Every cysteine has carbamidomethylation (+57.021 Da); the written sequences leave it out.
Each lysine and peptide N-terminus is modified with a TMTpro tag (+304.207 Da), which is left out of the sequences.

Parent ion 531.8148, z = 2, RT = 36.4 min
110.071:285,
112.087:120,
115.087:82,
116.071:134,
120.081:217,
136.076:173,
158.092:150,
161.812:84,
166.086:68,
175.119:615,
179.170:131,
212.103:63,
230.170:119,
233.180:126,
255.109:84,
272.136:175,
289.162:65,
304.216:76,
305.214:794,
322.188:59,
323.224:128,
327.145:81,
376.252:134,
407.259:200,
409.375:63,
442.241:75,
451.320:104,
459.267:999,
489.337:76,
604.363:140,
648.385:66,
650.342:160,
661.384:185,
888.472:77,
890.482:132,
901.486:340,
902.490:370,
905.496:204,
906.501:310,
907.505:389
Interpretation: AIDGLNR
Posterior probability: 98%
Competing matches: nothing close
Backbone bonds with an ion: 6 of 6
Observed mass: 1061.615 Da
Stretches of unproven order: none
Peak annotations: 175.119 is y1, 289.162 is y2, 459.267 is y4, 376.252 is b1, 489.337 is b2, 604.363 is b3, 661.384 is b4, 158.092 is y1-NH3, 272.136 is y2-NH3, 442.241 is y4-NH3, 112.087 is imm. R-NH3, 305.214 is cleaved tag

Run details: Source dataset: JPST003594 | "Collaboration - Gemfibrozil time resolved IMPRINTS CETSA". Biological source: Homo sapiens. Conditions of this sample: strain: PC3; fraction: 7. The proteins underwent trypsin digestion. Instrument used: Q Exactive. Fragmentation used: HCD.